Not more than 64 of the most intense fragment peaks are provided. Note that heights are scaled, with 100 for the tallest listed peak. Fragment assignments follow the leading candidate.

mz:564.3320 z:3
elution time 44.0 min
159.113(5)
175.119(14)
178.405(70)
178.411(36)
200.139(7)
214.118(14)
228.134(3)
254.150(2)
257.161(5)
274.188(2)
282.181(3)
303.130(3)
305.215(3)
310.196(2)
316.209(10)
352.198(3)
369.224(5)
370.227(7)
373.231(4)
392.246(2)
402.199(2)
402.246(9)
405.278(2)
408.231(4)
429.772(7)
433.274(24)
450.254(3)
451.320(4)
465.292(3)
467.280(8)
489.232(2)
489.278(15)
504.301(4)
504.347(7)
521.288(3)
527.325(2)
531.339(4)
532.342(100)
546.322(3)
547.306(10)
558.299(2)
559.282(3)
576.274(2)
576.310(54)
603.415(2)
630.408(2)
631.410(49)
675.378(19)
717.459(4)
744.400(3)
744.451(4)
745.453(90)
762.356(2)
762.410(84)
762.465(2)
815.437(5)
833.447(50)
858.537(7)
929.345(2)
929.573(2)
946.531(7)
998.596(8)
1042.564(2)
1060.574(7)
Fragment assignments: 175.119 y1, 274.188 y2, 402.246 y4, 489.278 y5, 576.310 y6, 675.378 y7, 762.410 y8, 833.447 y9, 946.531 y10, 1060.574 y11, 433.274 b2, 532.342 b3, 631.410 b4, 745.453 b5, 858.537 b6, 929.573 b7, 257.161 y2-NH3, 558.299 y6-H2O, 559.282 y6-NH3, 744.400 y8-H2O, 815.437 y9-H2O, 1042.564 y11-H2O, 998.596 b8-H2O, 405.278 a2, 504.347 a3, 603.415 a4, 717.459 a5, 200.139 int. NL-CO, 214.118 int. VN, 228.134 int. NL, 303.130 int. SSGA, 305.215 tag ion
Sequence: [TMTpro]-GAVVNLASVSSGAVR
Posterior probability: 99%
Calculated mass: 1689.9698 Da
Error: +2.6 ppm
Matched intensity: 73%
Cleavages seen: 12 of 14
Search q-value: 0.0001
From protein: Usherin (USH2A, O75445)
Residues: 1871-1885
Precursor neutral mass: 1689.974 Da
Order taken from the database: G1-A2, G12-A13

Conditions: The material is from Homo sapiens. Digestion of the proteins employed trypsin. Spectra from Orbitrap Fusion Lumos, fragmentation method HCD.